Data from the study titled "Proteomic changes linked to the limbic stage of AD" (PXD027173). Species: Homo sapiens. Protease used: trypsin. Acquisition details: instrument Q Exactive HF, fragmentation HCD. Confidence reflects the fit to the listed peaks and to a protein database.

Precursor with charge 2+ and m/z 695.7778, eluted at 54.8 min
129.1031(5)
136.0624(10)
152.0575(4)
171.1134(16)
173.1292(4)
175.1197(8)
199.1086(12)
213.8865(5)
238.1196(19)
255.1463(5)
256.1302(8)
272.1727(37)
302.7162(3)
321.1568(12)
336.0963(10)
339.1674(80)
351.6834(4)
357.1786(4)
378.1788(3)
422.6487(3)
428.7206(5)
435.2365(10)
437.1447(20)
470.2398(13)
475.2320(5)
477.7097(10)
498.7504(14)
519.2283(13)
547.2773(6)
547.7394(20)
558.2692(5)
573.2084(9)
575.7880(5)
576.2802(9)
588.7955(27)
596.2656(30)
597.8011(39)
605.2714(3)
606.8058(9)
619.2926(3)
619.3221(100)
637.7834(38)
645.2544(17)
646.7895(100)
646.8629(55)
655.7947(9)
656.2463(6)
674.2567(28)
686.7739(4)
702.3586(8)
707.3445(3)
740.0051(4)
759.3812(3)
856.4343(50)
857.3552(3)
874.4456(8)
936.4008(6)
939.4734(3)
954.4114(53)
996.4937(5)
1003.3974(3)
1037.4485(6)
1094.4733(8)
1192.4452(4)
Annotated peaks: 175.12 -> y(1); 272.17 -> y(2); 435.24 -> y(3); 619.32 -> y(5); 857.36 -> y(7); 954.41 -> y(8); 477.71 -> y(8)²⁺; 1192.45 -> y(10); 645.25 -> y(11)²⁺; 199.11 -> b(2); 256.13 -> b(3); 437.14 -> b(4); 255.15 -> y(2)-NH3; 702.36 -> y(6)-H3PO4; 351.68 -> y(6)-H3PO4²⁺; 759.38 -> y(7)-H3PO4; 856.43 -> y(8)-H3PO4; 936.40 -> y(8)-H2O; 428.72 -> y(8)-H3PO4²⁺; 1037.45 -> y(9)-H3PO4; 519.23 -> y(9)-H3PO4²⁺; 1094.47 -> y(10)-H3PO4; 547.74 -> y(10)-H3PO4²⁺; 596.27 -> y(11)-H3PO4²⁺; 238.12 -> b(3)-H2O; 339.17 -> b(4)-H3PO4; 573.21 -> b(6)-H2O; 674.26 -> b(7)-H3PO4; 171.11 -> a(2); 646.79 -> precursor-H3PO4²⁺; 686.77 -> precursor-H2O²⁺; 336.10 -> internal-PGT(+79.97)
First choice: TPGT(+79.97)PGT(+79.97)PSYPR, probability 99%
Mods: phosphorylation on T4 and phosphorylation on T7
Elemental formula: C54H85N15O24P2
Theoretical neutral mass: 1389.5367 Da
Protein: Microtubule-associated protein 2 (MAP2, P11137)
Protein positions: 1613-1624
Species: Homo sapiens
Observed mass: 1389.541 Da
Stretches of unproven order: G6-T7, P8-S9